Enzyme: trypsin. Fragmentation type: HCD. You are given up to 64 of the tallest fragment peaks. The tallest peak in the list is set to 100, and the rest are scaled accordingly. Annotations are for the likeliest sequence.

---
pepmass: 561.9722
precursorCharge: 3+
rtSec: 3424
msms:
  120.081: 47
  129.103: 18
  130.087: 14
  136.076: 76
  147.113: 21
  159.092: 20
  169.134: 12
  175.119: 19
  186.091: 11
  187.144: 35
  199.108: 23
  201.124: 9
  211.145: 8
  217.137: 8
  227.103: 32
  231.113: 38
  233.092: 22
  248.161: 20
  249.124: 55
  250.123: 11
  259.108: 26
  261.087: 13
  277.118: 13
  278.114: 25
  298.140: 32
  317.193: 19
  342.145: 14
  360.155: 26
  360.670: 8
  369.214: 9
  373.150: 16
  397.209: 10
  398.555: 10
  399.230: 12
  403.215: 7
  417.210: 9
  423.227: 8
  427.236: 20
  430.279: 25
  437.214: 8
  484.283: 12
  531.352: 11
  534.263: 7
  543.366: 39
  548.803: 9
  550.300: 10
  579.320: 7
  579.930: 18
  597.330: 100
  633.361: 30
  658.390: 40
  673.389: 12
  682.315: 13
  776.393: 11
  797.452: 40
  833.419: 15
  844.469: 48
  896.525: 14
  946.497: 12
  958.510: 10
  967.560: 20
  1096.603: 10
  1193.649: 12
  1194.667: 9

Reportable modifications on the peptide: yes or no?
Nope.

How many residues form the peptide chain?
15 residues.

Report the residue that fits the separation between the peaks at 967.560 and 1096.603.
That is a gap of 129.043, so it matches glutamate (E) (residue mass 129.043).

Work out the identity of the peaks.
120.08 -> immonium F, 129.10 -> y(1)-H2O, 130.09 -> y(1)-NH3, 147.11 -> y(1), 248.16 -> y(2), 249.12 -> a(2), 259.11 -> b(2)-H2O, 277.12 -> b(2), 298.14 -> int. PEA, 360.16 -> b(3)-H2O, 397.21 -> int. PEAV, 399.23 -> y(7)++, 437.21 -> int. EAVH, 484.28 -> y(9)++, 531.35 -> y(5), 534.26 -> int. PEAVH, 548.80 -> y(10)++, 597.33 -> y(11)++, 797.45 -> y(7), 896.53 -> y(8), 967.56 -> y(9), 1096.60 -> y(10), 1193.65 -> y(11)

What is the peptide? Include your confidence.
EFTIPEAVHEGLLTK (0.99)

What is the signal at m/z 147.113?
Ion y(1) is the peak at m/z 147.113: the last residue (K), charge 1+.